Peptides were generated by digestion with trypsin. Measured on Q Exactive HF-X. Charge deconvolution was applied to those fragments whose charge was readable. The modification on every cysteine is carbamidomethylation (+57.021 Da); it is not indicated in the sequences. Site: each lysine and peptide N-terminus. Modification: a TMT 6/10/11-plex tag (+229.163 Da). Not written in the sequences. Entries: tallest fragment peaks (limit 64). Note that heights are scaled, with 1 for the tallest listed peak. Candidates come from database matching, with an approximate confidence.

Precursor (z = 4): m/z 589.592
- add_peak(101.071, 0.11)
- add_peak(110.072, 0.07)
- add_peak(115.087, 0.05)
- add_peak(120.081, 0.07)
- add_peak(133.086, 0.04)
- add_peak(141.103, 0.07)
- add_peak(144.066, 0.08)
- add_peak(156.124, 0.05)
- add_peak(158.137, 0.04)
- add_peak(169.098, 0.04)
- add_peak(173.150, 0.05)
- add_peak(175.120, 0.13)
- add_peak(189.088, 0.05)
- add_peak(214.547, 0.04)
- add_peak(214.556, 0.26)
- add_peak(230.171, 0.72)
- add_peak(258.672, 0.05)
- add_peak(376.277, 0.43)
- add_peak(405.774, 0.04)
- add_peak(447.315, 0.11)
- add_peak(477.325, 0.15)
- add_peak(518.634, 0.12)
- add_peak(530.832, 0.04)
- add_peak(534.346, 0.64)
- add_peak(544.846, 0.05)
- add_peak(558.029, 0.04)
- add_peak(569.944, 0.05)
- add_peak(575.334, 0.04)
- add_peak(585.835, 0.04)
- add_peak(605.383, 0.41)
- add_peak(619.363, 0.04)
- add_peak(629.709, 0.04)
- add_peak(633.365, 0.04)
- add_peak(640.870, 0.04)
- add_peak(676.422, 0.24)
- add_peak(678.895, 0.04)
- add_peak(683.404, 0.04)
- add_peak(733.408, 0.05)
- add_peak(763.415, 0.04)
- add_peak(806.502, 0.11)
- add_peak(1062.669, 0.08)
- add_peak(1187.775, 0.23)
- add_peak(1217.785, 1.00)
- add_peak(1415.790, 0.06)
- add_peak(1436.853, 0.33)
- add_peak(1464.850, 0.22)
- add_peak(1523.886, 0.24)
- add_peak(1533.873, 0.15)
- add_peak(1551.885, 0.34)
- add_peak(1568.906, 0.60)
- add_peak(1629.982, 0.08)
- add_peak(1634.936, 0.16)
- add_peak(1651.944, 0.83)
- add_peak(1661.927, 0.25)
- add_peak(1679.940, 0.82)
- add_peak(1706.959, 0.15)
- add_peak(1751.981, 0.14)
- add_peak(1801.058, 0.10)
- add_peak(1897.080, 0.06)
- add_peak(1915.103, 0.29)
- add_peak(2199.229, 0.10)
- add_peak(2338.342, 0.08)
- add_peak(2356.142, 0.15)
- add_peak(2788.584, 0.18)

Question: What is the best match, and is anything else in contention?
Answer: KSKADSCSQAAGTK
Match confidence: confident

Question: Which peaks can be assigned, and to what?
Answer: y1 at 376.28 | y2 at 477.33 | y3 at 534.35 | y4 at 605.38 | y5 at 676.42 | b5 at 1217.79 | b7 at 1464.85 | b8 at 1551.89 | b9 at 1679.94 | y3-H2O++ at 258.67 | b8-H2O at 1533.87 | b9-H2O at 1661.93 | a7 at 1436.85 | a8 at 1523.89 | a9 at 1651.94 | Imm-Q at 101.07 | cleaved tag at 230.17

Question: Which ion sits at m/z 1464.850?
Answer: The m/z 1464.850 peak is b7, meaning the first 7 residues (KSKADSC), charge 1+.

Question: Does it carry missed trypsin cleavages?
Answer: Yes, 2: after K1 and K3.

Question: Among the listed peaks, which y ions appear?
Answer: y1, y2, y3, y4 and y5.

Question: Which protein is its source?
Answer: Splicing factor, arginine/serine-rich 19 (SCAF1, Q9H7N4), residues 944 to 957.